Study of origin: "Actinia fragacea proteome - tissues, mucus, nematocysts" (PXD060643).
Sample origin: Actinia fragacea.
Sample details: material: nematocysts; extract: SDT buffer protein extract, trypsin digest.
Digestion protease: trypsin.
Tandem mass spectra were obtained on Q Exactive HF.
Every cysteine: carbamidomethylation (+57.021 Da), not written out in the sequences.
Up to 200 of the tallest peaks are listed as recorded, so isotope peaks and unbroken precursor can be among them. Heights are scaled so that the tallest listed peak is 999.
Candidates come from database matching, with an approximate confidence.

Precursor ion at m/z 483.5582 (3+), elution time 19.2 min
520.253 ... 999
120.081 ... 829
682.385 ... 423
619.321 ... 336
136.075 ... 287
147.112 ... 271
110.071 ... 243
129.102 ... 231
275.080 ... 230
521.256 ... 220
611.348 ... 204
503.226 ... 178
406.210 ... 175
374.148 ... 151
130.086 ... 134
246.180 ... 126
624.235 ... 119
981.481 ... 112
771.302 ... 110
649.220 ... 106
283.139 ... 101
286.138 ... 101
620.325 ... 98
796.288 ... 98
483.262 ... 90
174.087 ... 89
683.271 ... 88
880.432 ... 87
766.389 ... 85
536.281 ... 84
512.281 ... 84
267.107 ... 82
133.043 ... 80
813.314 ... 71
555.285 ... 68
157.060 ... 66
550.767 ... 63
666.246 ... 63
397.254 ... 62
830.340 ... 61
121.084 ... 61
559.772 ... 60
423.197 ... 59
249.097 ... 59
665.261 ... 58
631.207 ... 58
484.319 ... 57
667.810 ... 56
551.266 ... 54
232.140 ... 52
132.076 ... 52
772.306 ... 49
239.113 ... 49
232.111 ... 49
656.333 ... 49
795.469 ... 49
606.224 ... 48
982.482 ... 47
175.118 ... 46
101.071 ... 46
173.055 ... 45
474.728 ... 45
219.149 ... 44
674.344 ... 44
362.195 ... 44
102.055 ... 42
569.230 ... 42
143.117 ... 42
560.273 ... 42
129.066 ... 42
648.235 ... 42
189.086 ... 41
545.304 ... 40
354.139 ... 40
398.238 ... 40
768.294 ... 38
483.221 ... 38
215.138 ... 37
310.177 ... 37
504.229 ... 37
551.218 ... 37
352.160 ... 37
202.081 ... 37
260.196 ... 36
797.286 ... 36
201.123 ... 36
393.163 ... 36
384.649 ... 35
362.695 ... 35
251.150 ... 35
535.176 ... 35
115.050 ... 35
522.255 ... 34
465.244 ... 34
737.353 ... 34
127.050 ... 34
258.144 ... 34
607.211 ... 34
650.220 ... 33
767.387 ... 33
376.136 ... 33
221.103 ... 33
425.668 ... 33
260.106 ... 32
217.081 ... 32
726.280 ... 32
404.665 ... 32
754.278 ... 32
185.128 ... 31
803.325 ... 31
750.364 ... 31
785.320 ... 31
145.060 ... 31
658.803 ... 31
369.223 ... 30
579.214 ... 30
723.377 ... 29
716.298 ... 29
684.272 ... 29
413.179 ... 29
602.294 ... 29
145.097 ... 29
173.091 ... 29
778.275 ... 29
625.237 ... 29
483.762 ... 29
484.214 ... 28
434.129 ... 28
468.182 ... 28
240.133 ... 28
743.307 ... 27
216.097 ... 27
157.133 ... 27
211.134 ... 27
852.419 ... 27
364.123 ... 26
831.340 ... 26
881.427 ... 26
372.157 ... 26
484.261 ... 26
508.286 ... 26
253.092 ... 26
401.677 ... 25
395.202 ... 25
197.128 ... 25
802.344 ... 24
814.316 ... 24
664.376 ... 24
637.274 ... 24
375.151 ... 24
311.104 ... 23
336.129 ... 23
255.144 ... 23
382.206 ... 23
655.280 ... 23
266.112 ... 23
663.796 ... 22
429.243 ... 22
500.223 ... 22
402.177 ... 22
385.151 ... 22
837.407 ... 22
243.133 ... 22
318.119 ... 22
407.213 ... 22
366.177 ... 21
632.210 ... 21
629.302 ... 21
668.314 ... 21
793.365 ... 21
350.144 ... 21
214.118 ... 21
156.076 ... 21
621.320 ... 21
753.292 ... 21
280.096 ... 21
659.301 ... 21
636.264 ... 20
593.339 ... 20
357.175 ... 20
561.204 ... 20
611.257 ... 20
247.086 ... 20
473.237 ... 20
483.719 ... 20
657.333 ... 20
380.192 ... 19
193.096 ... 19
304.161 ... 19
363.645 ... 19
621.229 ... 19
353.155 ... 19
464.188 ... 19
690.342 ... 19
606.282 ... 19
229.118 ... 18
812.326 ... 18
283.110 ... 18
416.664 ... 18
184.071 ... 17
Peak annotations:
y1 +K: 147.112
y2 +V: 246.180
y3 +C: 406.210
y4 +N: 520.253
y5 +V: 619.321
y6 +F: 766.389
y7 +N: 880.432
y8 +T: 981.481
y9++ +H: 559.772
y11++ +SE: 667.810
b2 +NS: 202.081
b4 +EH: 468.182
b5 +T: 569.230
b6 +N: 683.271
b7 +F: 830.340
y1-H2O: 129.102
y1-NH3: 130.086
y4-NH3: 503.226
y5-NH3: 602.294
y9-H2O++: 550.767
y11-H2O++: 658.803
b2-H2O: 184.071
b5-H2O: 551.218
b6-H2O: 665.261
b6-NH3: 666.246
b7-H2O: 812.326
b7-NH3: 813.314
a2: 174.087
a6: 655.280
a7: 802.344
int SE-CO: 189.086
int VN: 214.118
int TN: 216.097
int SE: 217.081
int HT-H2O: 221.103
int CV-CO: 232.111
int HT: 239.113
int NC-CO: 247.086
int EH-H2O: 249.097
int CV: 260.106
int EH: 267.107
int NC: 275.080
int SEH-H2O: 336.129
int HTN: 353.155
int SEH: 354.139
int VNC: 374.148
int HTNF: 500.223
E immonium: 102.055
H immonium: 110.071
F immonium: 120.081
C(cam) immonium: 133.043
F immonium M+1: 121.084
int VNC M+1: 375.151
y3 M+1: 407.213
y4-NH3 M+1: 504.229
y4 M+1: 521.256
y4 M+2: 522.255
y9-H2O++ M+1: 551.266
y9++ M+1: 560.273
y5 M+1: 620.325
y11-H2O++ M+1: 659.301
y11++ M+1: 668.314
b6 M+1: 684.272
y6 M+1: 767.387
b7-NH3 M+1: 814.316
b7 M+1: 831.340
y8 M+1: 982.482
Candidates:
#1 NSEHTNFVNCVK, 99%
Modified residues: only the fixed ones
Molecular formula: C60H93N19O21S
Theoretical neutral mass: 1447.6514 Da
Matched intensity: 54%
Source protein: Actin-interacting protein 1 (LOC116298675, A0A6P8ICY5)
Protein positions: 185-196
Measured neutral mass: 1447.653 Da
Residues whose order the peaks leave open: none